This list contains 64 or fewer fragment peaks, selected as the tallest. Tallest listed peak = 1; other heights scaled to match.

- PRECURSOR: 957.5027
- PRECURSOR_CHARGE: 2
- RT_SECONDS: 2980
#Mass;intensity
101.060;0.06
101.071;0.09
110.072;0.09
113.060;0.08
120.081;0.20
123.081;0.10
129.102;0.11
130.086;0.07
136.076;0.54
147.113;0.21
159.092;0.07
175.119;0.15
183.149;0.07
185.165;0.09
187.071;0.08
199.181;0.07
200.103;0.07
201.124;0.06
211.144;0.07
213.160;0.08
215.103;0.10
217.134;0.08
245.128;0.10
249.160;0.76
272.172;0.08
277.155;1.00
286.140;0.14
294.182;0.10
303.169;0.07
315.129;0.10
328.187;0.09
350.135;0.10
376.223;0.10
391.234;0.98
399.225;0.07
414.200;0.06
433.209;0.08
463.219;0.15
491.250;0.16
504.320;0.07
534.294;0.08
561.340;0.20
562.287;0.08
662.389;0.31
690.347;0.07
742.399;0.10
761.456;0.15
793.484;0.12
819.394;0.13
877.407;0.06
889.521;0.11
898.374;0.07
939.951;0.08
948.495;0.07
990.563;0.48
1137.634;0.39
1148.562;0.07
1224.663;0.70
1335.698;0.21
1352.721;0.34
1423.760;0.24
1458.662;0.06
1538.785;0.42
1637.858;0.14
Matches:
* YLVDAQSFTQVTGLPFK (secure)
Modified residues: none
Monoisotopic mass: 1912.9935 Da
Error: -1.4 ppm
Bonds covered: 15 of 16
Source protein: Oxidoreductase (C0Q91_19500, D6B5E0)
Protein positions: 632-648
Protein's organism: Streptomyces albidoflavus
Precursor neutral mass: 1912.991 Da
Termini: one end was not made by the enzyme
Peak identities:
imm(Q): 101.07
imm(F): 120.08
y1-H2O: 129.10
y1-NH3: 130.09
imm(Y): 136.08
y1: 147.11
int. LP-CO: 183.15
int. LV-CO: 185.17
int. DA: 187.07
int. AQ: 200.10
int. VT: 201.12
int. LP: 211.14
int. LV: 213.16
int. VD: 215.10
int. PF-CO: 217.13
int. PF: 245.13
a2: 249.16
b2: 277.16
int. VDA: 286.14
y2: 294.18
int. DAQ: 315.13
int. LVD: 328.19
b3: 376.22
y3: 391.23
int. LVDA: 399.23
int. VDAQ: 414.20
b4: 491.25
y4: 504.32
a5: 534.29
y5: 561.34
b5: 562.29
y6: 662.39
b6: 690.35
y7: 761.46
y8: 889.52
p-H2O++: 948.50
y9: 990.56
y10: 1137.63
y11: 1224.66
y12-NH3: 1335.70
y12: 1352.72
y13: 1423.76
y14: 1538.79
y15: 1637.86

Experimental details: Enzyme used for proteolysis: trypsin. Fragmentation by HCD; spectra measured on Orbitrap Exploris 480.